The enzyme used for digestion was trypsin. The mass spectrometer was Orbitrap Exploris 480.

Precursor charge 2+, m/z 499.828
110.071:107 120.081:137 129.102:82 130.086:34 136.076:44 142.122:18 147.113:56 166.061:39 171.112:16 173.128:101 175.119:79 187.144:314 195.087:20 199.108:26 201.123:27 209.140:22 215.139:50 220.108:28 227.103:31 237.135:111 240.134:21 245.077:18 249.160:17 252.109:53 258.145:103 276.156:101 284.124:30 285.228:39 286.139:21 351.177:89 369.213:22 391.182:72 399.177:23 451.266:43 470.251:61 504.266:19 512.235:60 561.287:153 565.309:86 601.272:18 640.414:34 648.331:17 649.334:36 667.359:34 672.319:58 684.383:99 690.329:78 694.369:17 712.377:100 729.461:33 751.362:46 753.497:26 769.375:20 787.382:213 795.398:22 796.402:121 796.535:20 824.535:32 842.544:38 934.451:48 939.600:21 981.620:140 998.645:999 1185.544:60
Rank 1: RLGTLVLAR (90%)
Molecular formula: C44H83N15O11
Monoisotopic mass: 997.6396 Da
Share of listed intensity explained: 27%
Bond coverage: 5 of 8
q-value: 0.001
Residues the ladder does not order: G3-V6
Fragment assignments: 998.645: parent+, 175.119: y1+, 842.544: y8+, 640.414: b6+, 729.461: y7+, 824.535: b8+, 753.497: b7+, 796.535: a8+